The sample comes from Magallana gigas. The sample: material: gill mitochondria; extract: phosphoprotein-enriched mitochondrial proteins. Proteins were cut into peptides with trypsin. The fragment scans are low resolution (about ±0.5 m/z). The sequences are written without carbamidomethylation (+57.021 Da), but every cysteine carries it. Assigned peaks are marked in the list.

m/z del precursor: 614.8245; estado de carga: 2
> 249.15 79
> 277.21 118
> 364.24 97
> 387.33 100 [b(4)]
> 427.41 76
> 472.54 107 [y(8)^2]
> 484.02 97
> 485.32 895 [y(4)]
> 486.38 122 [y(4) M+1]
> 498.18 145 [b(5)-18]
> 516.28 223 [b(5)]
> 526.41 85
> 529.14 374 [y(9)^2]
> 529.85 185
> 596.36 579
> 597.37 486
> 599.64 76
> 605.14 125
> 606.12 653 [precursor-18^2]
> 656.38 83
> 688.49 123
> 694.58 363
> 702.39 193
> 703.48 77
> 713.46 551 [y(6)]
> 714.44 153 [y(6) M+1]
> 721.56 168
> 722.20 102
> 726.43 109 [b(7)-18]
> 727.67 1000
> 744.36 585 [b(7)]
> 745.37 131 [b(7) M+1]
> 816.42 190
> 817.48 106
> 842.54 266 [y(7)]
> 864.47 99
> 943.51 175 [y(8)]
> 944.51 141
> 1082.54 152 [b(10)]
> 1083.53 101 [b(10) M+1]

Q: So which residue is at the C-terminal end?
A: K, that is, lysine.

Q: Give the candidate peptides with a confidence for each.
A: GDITEVEPLQK
Confidence in the match: high, 99%

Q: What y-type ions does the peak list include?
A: y4, y6, y7, y8 and y9.

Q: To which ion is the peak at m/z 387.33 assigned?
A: The peak at m/z 387.33 is the ion b(4), which here means the first 4 residues (GDIT), charge 1+.

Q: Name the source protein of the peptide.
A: Prolyl 4-hydroxylase subunit alpha-1 (A0A8W8L411), residues 159 to 169 (other genes whose proteins hold it: 1).